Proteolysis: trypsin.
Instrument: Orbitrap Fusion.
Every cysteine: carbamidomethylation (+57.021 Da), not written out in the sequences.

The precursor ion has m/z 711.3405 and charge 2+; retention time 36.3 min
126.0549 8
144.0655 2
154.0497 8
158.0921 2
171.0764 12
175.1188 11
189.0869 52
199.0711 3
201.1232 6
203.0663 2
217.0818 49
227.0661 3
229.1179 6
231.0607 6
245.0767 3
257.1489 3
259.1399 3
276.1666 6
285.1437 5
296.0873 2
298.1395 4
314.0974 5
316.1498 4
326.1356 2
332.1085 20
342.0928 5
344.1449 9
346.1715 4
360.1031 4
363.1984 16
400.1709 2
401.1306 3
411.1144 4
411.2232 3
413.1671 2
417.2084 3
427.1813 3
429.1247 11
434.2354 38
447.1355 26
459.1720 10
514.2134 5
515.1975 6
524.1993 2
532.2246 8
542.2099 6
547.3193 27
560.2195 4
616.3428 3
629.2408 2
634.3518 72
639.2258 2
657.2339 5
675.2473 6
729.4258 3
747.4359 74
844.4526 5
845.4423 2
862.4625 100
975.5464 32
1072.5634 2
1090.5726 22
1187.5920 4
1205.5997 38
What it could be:
#1 SEDDLDLSIASTR - leaning, 75%
#2 SEDDLDLSLASTR - doubtful, 25%
Fragment annotation for the leading candidate:
mz,ion
158.0921,y1-17
175.1188,y1
189.0869,a2
199.0711,b2-18
201.1232,int(LS)
203.0663,int(DD-28)
217.0818,b2
227.0661,int(ED-18)
229.1179,int(DL)
231.0607,int(DD)
245.0767,int(ED)
259.1399,y2-17
276.1666,y2
298.1395,int(DLS-18)
314.0974,b3-18
316.1498,int(DLS)
332.1085,b3
342.0928,int(EDD-18)
344.1449,int(DDL)
346.1715,y3-17
360.1031,int(EDD)
363.1984,y3
417.2084,y4-17
429.1247,b4-18
434.2354,y4
447.1355,b4
459.1720,int(DDLD)
532.2246,a5
542.2099,b5-18
547.3193,y5
560.2195,b5
616.3428,y6-18
634.3518,y6
657.2339,b6-18
675.2473,b6
729.4258,y7-18
747.4359,y7
844.4526,y8-18
845.4423,y8-17
862.4625,y8
975.5464,y9
1072.5634,y10-18
1090.5726,y10
1187.5920,y11-18
1205.5997,y11